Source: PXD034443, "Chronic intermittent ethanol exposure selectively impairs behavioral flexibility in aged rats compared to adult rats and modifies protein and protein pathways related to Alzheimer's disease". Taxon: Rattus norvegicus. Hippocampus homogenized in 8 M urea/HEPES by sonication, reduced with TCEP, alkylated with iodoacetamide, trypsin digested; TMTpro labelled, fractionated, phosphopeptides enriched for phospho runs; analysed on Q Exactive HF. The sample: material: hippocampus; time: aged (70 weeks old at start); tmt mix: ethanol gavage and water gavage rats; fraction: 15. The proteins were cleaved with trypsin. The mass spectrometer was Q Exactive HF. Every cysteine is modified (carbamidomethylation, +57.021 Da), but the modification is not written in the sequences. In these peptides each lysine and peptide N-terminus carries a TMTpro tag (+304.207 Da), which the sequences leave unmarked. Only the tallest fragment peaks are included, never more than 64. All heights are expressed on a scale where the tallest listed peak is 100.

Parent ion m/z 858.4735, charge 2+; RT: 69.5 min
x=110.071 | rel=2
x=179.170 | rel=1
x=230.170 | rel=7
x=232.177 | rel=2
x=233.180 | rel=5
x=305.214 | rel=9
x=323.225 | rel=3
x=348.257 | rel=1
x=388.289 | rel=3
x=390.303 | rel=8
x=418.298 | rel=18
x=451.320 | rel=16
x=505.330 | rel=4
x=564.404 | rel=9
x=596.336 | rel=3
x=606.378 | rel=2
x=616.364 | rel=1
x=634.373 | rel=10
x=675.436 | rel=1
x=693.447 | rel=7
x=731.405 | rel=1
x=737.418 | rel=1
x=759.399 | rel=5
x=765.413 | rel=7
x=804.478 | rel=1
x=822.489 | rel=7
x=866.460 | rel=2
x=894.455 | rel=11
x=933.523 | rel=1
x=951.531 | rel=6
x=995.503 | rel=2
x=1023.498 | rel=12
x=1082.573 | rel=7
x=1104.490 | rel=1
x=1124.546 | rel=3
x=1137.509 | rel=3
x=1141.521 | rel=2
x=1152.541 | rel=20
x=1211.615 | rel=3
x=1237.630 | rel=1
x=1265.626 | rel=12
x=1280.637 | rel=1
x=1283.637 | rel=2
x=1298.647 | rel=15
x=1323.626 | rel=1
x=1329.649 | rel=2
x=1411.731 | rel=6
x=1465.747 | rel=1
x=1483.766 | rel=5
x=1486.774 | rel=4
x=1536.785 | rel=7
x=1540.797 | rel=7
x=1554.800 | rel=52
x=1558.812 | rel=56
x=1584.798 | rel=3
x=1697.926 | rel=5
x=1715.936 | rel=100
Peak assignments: 451.32 (y1 +K), 564.40 (y2 +L), 693.45 (y3 +E), 822.49 (y4 +E), 951.53 (y5 +E), 1082.57 (y6 +M), 1211.62 (y7 +E), 1298.65 (y8 +S), 418.30 (b1 +I), 505.33 (b2 +S), 634.37 (b3 +E), 765.41 (b4 +M), 894.46 (b5 +E), 1023.50 (b6 +E), 1152.54 (b7 +E), 1265.63 (b8 +L), 675.44 (y3-H2O), 804.48 (y4-H2O), 933.52 (y5-H2O), 1280.64 (y8-H2O), 616.36 (b3-H2O), 390.30 (a1), 606.38 (a3), 737.42 (a4), 866.46 (a5), 995.50 (a6), 1124.55 (a7), 1237.63 (a8), 1715.94 (prec), 305.21 (cleaved tag)
Likeliest peptide: ISEMEEELK (0.99)
Mods: only the fixed ones
Calculated monoisotopic mass: 1714.9308 Da
Bonds covered: 8 of 8
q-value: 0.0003
From protein: Protein phosphatase 1 regulatory subunit 12A (Ppp1r12a, Q10728)
Residues: 996-1004
Species: Rattus norvegicus